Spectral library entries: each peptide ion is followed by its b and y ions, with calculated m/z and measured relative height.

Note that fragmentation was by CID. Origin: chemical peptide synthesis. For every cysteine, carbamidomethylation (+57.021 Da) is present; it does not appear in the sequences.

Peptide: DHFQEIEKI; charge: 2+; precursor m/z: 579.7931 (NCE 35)
251.665 | 2 "y4^2"
253.093 | 598 "b2"
260.197 | 236 "y2"
316.187 | 4 "y5^2"
329.135 | 3 "b5^2"
380.216 | 2 "y6^2"
385.677 | 3 "b6^2"
389.239 | 122 "y3"
400.162 | 274 "b3"
450.198 | 11 "b7^2"
453.750 | 3 "y7^2"
502.324 | 138 "y4"
514.246 | 351 "b8^2"
522.280 | 537 "y8^2"
528.220 | 133 "b4"
631.366 | 107 "y5"
657.263 | 297 "b5"
759.425 | 237 "y6"
770.347 | 454 "b6"
899.389 | 999 "b7"
906.493 | 762 "y7"
1027.484 | 117 "b8"
1043.552 | 1 "y8"

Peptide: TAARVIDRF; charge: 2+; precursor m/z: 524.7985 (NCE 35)
166.086 | 27 "y1"
173.092 | 35 "b2"
244.129 | 14 "b3"
322.187 | 793 "y2"
325.187 | 6 "y5^2"
364.208 | 6 "b7^2"
400.230 | 88 "b4"
403.238 | 44 "y6^2"
437.214 | 43 "y3"
438.756 | 33 "y7^2"
442.259 | 322 "b8^2"
474.275 | 31 "y8^2"
499.299 | 38 "b5"
550.298 | 94 "y4"
612.383 | 98 "b6"
649.367 | 145 "y5"
727.410 | 999 "b7"
805.468 | 7 "y6"
876.505 | 1 "y7"
883.511 | 13 "b8"

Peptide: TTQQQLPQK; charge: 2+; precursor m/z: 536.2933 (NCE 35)
203.103 | 50 "b2"
243.158 | 1 "y4^2"
275.171 | 19 "y2"
307.187 | 2 "y5^2"
331.161 | 27 "b3"
371.216 | 10 "y6^2"
372.224 | 999 "y3"
435.246 | 619 "y7^2"
459.220 | 87 "b4"
485.308 | 426 "y4"
587.278 | 151 "b5"
613.367 | 203 "y5"
700.362 | 453 "b6"
741.425 | 260 "y6"
797.415 | 14 "b7"
869.484 | 192 "y7"
925.474 | 76 "b8"
970.532 | 2 "y8"

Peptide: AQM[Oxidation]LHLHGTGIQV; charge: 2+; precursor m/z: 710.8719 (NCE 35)
200.103 | 1 "b2"
246.145 | 43 "y2"
347.138 | 15 "b3"
356.193 | 3 "y7^2"
359.229 | 8 "y3"
416.250 | 9 "y4"
424.216 | 1 "b7^2"
452.727 | 3 "b8^2"
460.222 | 13 "b4"
481.264 | 6 "y9^2"
503.250 | 14 "b9^2"
517.298 | 17 "y5"
531.761 | 79 "b10^2"
537.806 | 5 "y10^2"
574.320 | 187 "y6"
588.303 | 194 "b11^2"
597.281 | 126 "b5"
611.324 | 79 "y11^2"
652.332 | 999 "b12^2"
675.353 | 35 "y12^2"
824.462 | 81 "y8"
847.424 | 176 "b7"
904.446 | 37 "b8"
961.521 | 71 "y9"
1005.493 | 79 "b9"
1062.515 | 38 "b10"
1074.605 | 32 "y10"
1175.599 | 328 "b11"
1221.641 | 27 "y11"
1303.658 | 1 "b12"

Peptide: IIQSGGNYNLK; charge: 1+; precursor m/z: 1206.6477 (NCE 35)
355.234 | 16 "b3"
374.240 | 77 "y3"
442.266 | 9 "b4"
499.287 | 19 "b5"
537.303 | 293 "y4"
556.309 | 38 "b6"
651.346 | 156 "y5"
670.352 | 227 "b7"
708.367 | 201 "y6"
765.389 | 528 "y7"
833.415 | 331 "b8"
852.421 | 999 "y8"
947.458 | 272 "b9"
980.480 | 283 "y9"
1060.542 | 618 "b10"
1093.564 | 134 "y10"

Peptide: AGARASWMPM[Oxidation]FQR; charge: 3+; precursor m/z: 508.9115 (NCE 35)
175.119 | 11 "y1"
200.103 | 3 "b3"
257.640 | 3 "b6^2"
299.144 | 3 "y4^2"
303.178 | 9 "y2"
347.671 | 999 "y5^2"
350.680 | 27 "b7^2"
356.204 | 9 "b4"
413.191 | 78 "y6^2"
416.200 | 432 "b8^2"
427.241 | 13 "b5"
450.246 | 56 "y3"
464.727 | 23 "b9^2"
514.273 | 3 "b6"
538.244 | 43 "b10^2"
549.747 | 5 "y8^2"
585.265 | 7 "y9^2"
597.281 | 33 "y4"
663.316 | 6 "y10^2"
675.808 | 31 "b12^2"
694.334 | 703 "y5"
698.834 | 12 "y11^2"
700.353 | 96 "b7"
727.345 | 4 "y12^2"
825.375 | 33 "y6"
831.393 | 392 "b8"
928.446 | 1 "b9"
1011.454 | 2 "y7"

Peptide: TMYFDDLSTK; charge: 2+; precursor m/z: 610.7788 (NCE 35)
233.095 | 330 "b2"
248.160 | 13 "y2"
282.155 | 4 "y5^2"
335.193 | 56 "y3"
339.669 | 1 "y6^2"
396.159 | 173 "b3"
413.203 | 2 "y7^2"
448.277 | 46 "y4"
494.735 | 290 "y8^2"
543.227 | 51 "b4"
560.255 | 63 "y9^2"
563.304 | 71 "y5"
658.254 | 33 "b5"
678.330 | 249 "y6"
773.281 | 25 "b6"
825.399 | 687 "y7"
886.365 | 38 "b7"
973.397 | 15 "b8"
988.462 | 999 "y8"
1074.445 | 8 "b9"
1119.503 | 12 "y9"

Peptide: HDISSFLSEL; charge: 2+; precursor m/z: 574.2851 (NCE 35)
253.093 | 15 "b2"
261.145 | 127 "y2"
344.158 | 11 "b6^2"
348.177 | 395 "y3"
366.177 | 40 "b3"
400.701 | 482 "b7^2"
444.217 | 141 "b8^2"
453.209 | 78 "b4"
461.261 | 199 "y4"
508.738 | 922 "b9^2"
540.241 | 92 "b5"
608.329 | 90 "y5"
687.310 | 278 "b6"
695.361 | 42 "y6"
782.393 | 40 "y7"
800.394 | 999 "b7"
887.426 | 402 "b8"
895.477 | 7 "y8"
1016.468 | 474 "b9"